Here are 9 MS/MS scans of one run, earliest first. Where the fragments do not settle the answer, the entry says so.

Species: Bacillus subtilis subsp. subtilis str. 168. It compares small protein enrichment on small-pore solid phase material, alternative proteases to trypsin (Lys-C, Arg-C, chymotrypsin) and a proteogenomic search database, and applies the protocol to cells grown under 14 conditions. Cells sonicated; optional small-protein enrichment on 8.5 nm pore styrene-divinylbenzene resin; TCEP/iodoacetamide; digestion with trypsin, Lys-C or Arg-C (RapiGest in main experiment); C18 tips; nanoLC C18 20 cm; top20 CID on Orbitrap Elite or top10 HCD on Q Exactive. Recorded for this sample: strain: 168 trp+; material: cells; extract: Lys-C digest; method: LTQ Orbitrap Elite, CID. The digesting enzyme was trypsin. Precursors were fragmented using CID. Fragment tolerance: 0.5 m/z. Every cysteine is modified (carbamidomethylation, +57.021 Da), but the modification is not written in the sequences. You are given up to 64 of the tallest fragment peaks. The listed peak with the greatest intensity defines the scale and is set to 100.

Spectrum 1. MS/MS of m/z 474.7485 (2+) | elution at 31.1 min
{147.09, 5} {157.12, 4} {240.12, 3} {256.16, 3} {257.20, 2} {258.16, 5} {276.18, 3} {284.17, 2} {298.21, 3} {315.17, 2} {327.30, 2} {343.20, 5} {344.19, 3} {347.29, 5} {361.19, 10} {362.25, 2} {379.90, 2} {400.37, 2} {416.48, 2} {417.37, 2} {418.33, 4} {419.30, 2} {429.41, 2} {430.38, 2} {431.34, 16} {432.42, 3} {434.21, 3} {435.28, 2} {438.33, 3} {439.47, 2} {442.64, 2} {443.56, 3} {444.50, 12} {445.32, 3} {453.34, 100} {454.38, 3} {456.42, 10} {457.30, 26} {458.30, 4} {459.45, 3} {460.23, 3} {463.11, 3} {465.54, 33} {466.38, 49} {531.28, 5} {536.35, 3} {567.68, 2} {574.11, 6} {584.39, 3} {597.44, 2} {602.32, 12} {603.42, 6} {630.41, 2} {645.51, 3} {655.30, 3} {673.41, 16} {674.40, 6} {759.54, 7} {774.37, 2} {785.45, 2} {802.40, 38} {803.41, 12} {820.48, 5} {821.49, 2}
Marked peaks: 147.09 is y1 | 276.18 is y2 | 434.21 is y4 | 531.28 is y5 | 418.33 is b3 | 673.41 is b6 | 802.40 is b7 | 655.30 is b6-H2O | 785.45 is b7-NH3 | 774.37 is a7 | 602.32 is y6 or b5 | 465.54 is precursor-H2O 2+ | 674.40 is b6 M+1 | 803.41 is b7 M+1
Rank 1: (carb)-FRAPSAEK
Estimated probability: 85%
Other candidates: nothing close
Chemical formula: C41H65N13O13 | Cleavages seen: 4 of 7 | Protein match: Iron-sulfur cluster carrier protein (salA, P50863) | Location: 89-96 | Species: Bacillus subtilis

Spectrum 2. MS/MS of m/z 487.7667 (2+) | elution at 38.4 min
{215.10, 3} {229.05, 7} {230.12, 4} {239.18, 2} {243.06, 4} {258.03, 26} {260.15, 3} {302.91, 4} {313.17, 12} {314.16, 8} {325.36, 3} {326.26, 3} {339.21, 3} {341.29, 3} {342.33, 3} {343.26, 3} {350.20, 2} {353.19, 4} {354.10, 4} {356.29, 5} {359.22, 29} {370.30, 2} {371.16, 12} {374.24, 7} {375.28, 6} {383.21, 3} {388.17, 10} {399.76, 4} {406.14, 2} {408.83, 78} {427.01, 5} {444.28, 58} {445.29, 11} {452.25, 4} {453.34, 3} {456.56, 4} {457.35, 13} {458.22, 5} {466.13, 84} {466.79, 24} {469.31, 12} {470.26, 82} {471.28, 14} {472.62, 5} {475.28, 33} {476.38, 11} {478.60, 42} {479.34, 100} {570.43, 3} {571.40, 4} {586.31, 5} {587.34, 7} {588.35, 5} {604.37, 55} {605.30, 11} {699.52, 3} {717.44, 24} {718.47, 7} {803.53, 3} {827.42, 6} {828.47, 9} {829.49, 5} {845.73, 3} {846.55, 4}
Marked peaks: 374.24 is y3 | 475.28 is y4 | 604.37 is y5 | 717.44 is y6 | 359.22 is y6 2+ | 408.83 is y7 2+ | 258.03 is b2 | 371.16 is b3 | 828.47 is b7 | 356.29 is y3-H2O | 457.35 is y4-H2O | 586.31 is y5-H2O | 587.34 is y5-NH3 | 353.19 is b3-H2O | 478.60 is precursor-H2O 2+ | 476.38 is y4 M+1 | 605.30 is y5 M+1 | 718.47 is y6 M+1 | 829.49 is b7 M+1
Rank 1: (carb)-DVLETARK
Estimated probability: 80%
Other candidates: nothing close

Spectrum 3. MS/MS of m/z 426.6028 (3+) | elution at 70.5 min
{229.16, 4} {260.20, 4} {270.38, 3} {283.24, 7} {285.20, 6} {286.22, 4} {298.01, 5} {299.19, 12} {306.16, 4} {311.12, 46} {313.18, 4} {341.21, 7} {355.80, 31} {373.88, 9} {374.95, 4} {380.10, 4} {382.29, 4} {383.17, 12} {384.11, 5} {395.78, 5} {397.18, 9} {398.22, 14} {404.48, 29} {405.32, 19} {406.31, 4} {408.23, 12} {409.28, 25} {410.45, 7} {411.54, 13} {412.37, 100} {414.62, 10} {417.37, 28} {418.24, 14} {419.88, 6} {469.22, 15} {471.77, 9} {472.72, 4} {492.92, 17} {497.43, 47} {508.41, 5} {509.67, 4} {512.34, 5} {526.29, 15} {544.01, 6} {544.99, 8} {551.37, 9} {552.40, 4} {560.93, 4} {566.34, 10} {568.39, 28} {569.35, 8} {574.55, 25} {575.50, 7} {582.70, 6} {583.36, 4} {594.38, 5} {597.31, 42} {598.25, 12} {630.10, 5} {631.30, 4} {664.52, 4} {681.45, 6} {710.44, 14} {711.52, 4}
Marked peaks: 260.20 is y2 | 397.18 is y3 | 526.29 is y4 | 597.31 is y5 | 299.19 is y5 2+ | 710.44 is y6 | 355.80 is y6 2+ | 497.43 is y9 2+ | 285.20 is b2 | 469.22 is b4 | 568.39 is b5 | 681.45 is b6 | 341.21 is b6 2+ | 566.34 is b10 2+ | 569.35 is b5 M+1 | 598.25 is y5 M+1 | 711.52 is y6 M+1
Rank 1: (carb)-IKAIVLAEHLK
Estimated probability: 60%
Other candidates: IK(carb)AIVLAEHLK - 30%
Protein match: Guanylate kinase (gmk, O34328) | Location: 179-189 | Species: Bacillus subtilis

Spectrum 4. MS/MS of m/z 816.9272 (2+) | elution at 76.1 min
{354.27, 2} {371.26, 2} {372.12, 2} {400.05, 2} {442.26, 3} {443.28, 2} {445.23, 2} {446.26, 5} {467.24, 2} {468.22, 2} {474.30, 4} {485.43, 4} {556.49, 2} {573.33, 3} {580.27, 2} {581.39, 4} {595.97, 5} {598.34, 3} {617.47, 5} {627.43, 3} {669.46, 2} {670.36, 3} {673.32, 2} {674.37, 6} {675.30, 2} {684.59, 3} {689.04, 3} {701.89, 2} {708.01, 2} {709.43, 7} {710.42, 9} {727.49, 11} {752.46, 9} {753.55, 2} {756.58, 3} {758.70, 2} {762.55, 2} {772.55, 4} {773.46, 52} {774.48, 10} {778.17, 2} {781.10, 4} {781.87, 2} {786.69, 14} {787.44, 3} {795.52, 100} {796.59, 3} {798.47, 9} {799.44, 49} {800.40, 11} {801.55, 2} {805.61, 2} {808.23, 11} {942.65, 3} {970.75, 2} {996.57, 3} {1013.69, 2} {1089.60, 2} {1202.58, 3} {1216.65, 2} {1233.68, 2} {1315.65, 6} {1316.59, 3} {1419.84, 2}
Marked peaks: 1013.69 is y8 | 1233.68 is y10 | 617.47 is y10 2+ | 710.42 is y12 2+ | 1089.60 is b10 | 1202.58 is b11 | 1315.65 is b12 | 787.44 is y6-H2O | 996.57 is y8-NH3 | 372.12 is a4 | 808.23 is precursor-H2O 2+ | 1316.59 is b12 M+1
Rank 1: NVADGYAHNFLIK(carb)K
Estimated probability: 30%
Other candidates: NVADGYAHNFLIKK(carb) - 10%

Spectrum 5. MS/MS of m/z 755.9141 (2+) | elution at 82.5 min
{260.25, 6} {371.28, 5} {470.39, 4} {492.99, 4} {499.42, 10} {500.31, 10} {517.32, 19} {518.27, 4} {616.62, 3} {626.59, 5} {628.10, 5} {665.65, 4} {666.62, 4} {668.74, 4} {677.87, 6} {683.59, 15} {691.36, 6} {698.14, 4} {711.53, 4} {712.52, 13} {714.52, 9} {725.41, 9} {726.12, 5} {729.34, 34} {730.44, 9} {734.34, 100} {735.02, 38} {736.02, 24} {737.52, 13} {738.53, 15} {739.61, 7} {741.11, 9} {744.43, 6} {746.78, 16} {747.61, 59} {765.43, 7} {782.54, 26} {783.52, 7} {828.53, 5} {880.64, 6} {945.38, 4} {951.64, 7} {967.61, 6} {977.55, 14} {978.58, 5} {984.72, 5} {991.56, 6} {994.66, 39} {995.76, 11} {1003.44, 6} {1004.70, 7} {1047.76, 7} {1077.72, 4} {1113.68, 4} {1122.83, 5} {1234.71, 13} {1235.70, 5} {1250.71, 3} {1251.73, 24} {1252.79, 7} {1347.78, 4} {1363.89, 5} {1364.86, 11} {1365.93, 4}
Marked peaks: 260.25 is y2 | 517.32 is y4 | 729.34 is y6 | 828.53 is y7 | 984.72 is y8 | 492.99 is y8 2+ | 1113.68 is y9 | 683.59 is b5 | 782.54 is b6 | 994.66 is b8 | 1122.83 is b9 | 1251.73 is b10 | 1364.86 is b11 | 371.28 is y3-H2O | 500.31 is y4-NH3 | 711.53 is y6-H2O | 712.52 is y6-NH3 | 967.61 is y8-NH3 | 665.65 is b5-H2O | 666.62 is b5-NH3 | 765.43 is b6-NH3 | 977.55 is b8-NH3 | 1234.71 is b10-NH3 | 1347.78 is b11-NH3 | 499.42 is a4 or y4-H2O | 746.78 is precursor-H2O 2+ | 518.27 is y4 M+1 | 730.44 is y6 M+1 | 783.52 is b6 M+1 | 978.58 is b8-NH3 M+1 | 995.76 is b8 M+1 | 1235.70 is b10-NH3 M+1 | 1252.79 is b10 M+1 | 1365.93 is b11 M+1
Rank 1: (carb)-LQIERVPDQELK
Estimated probability: 90%
Other candidates: nothing close
Chemical formula: C65H111N19O22 | Cleavages seen: 8 of 11 | Protein match: Penicillin-binding protein H (pbpH, Q796K8) | Location: 154-165 | Species: Bacillus subtilis

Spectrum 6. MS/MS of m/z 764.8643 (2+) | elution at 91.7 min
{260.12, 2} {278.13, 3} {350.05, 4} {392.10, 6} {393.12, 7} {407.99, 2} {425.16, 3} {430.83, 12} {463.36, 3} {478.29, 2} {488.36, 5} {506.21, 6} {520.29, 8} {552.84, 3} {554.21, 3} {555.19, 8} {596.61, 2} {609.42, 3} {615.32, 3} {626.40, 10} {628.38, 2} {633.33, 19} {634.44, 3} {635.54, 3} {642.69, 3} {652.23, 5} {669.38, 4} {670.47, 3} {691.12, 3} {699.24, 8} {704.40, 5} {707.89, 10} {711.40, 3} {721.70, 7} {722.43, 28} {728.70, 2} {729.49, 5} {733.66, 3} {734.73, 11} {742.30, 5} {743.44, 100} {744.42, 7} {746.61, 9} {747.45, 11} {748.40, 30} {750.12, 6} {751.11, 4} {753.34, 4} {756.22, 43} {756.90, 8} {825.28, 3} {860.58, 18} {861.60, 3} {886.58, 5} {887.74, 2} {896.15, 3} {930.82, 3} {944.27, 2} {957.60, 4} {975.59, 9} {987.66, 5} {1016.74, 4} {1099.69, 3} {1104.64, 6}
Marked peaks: 463.36 is y3 | 520.29 is y4 | 633.33 is y5 | 704.40 is y6 | 860.58 is y8 | 430.83 is y8 2+ | 975.59 is y9 | 488.36 is y9 2+ | 1104.64 is y10 | 552.84 is y10 2+ | 626.40 is y11 2+ | 707.89 is y12 2+ | 278.13 is b2 | 425.16 is b3 | 554.21 is b4 | 669.38 is b5 | 743.44 is y7-H2O | 957.60 is y9-H2O | 260.12 is b2-H2O | 756.22 is precursor-H2O 2+ | 634.44 is y5 M+1 | 861.60 is y8 M+1
Rank 1: (carb)-AYFEDVGALGCRK
Estimated probability: 85%
Other candidates: nothing close
Chemical formula: C66H101N19O21S | Cleavages seen: 9 of 12 | Protein match: Cysteine--tRNA ligase (cysS, Q06752) | Location: 96-108 | Species: Bacillus subtilis

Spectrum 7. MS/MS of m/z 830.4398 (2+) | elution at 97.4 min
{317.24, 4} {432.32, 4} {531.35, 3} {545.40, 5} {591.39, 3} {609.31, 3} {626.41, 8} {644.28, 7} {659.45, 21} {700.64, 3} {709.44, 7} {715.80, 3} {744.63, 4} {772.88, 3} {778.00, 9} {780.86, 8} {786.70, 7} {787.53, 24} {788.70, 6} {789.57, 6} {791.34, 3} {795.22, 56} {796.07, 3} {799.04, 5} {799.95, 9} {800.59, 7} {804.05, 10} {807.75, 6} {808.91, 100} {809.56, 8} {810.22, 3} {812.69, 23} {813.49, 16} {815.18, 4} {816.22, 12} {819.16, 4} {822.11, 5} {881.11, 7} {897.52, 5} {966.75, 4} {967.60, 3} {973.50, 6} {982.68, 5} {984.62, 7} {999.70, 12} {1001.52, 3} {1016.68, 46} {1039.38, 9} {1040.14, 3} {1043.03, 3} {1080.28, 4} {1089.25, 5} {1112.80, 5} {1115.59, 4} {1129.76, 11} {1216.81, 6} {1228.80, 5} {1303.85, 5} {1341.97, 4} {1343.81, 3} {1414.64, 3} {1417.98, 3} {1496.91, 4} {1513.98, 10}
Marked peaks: 317.24 is y3 | 432.32 is y4 | 545.40 is y5 | 659.45 is y6 | 1016.68 is y8 | 1129.76 is y9 | 1216.81 is y10 | 1303.85 is y11 | 1417.98 is y12 | 709.44 is y12 2+ | 531.35 is b5 | 1001.52 is b8 | 1115.59 is b9 | 1228.80 is b10 | 1343.81 is b11 | 1513.98 is b13 | 999.70 is y8-NH3 | 1112.80 is y9-NH3 | 626.41 is b6-H2O | 984.62 is b8-NH3 | 1496.91 is b13-NH3 | 812.69 is y7-H2O or b7-H2O
Rank 1: LENSSIWK(carb)NLDAVK
Estimated probability: 85%
Other candidates: nothing close
Chemical formula: C73H118N20O24 | Cleavages seen: 10 of 13 | Protein match: Iron(3+)-hydroxamate-binding protein YxeB (yxeB, P54941) | Location: 268-281 | Species: Bacillus subtilis

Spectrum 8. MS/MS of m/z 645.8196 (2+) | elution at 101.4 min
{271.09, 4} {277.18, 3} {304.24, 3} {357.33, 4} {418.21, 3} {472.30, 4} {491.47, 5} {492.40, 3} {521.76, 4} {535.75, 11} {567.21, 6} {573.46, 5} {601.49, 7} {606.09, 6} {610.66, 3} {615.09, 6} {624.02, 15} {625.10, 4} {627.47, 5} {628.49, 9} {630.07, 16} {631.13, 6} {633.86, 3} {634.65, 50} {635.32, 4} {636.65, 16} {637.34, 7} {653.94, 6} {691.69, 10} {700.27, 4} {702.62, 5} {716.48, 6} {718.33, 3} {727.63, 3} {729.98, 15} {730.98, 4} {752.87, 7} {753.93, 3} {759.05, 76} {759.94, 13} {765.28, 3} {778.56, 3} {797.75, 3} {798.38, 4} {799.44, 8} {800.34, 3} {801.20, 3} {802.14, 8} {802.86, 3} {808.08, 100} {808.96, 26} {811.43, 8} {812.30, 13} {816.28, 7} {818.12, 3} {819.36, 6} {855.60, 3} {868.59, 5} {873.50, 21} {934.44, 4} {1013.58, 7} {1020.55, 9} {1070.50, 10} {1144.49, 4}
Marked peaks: 357.33 is y3 | 472.30 is y4 | 573.46 is y5 | 873.50 is y8 | 1020.55 is y9 | 271.09 is b2 | 418.21 is b3 | 718.33 is b6 | 819.36 is b7 | 934.44 is b8 | 1144.49 is b10 | 798.38 is y7-H2O | 799.44 is y7-NH3 | 855.60 is y8-H2O | 700.27 is b6-H2O | 1013.58 is b9-H2O | 636.65 is precursor-H2O 2+ | 800.34 is y7-NH3 M+1
Rank 1: (carb)-NLFGNETDPIK
Estimated probability: 90%
Other candidates: nothing close
Chemical formula: C56H87N15O20 | Cleavages seen: 6 of 10 | Protein match: UPF0111 protein YkaA (ykaA, O34454) | Location: 162-172 | Species: Bacillus subtilis

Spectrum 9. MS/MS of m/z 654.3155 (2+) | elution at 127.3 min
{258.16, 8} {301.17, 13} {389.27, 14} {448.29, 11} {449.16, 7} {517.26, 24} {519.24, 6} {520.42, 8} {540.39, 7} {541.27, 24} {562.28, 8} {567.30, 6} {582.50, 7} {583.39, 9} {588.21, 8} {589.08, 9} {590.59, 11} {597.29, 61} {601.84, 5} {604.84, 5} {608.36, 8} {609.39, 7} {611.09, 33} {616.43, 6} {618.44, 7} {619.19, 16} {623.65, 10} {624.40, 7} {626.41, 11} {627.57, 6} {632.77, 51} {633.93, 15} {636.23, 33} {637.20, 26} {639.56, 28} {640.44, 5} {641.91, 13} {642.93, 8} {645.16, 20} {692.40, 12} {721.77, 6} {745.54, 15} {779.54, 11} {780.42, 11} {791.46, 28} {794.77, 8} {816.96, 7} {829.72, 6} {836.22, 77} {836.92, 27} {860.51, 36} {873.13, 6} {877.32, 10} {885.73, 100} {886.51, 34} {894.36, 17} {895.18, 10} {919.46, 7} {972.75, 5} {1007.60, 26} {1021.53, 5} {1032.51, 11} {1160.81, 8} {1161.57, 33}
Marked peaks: 389.27 is y3 | 517.26 is y4 | 616.43 is y5 | 745.54 is y6 | 860.51 is y7 | 1007.60 is y8 | 597.29 is y9 2+ | 301.17 is b2 | 448.29 is b3 | 692.40 is b5 | 791.46 is b6 | 919.46 is b7 | 1032.51 is b8 | 1161.57 is b9 | 258.16 is y2-H2O
Rank 1: (carb)-AWFDEVQLEK
Estimated probability: 85%
Other candidates: nothing close
Chemical formula: C60H86N14O19 | Cleavages seen: 9 of 9 | Protein match: tRNA nuclease WapA (wapA, Q07833) | Location: 1439-1448 | Species: Bacillus subtilis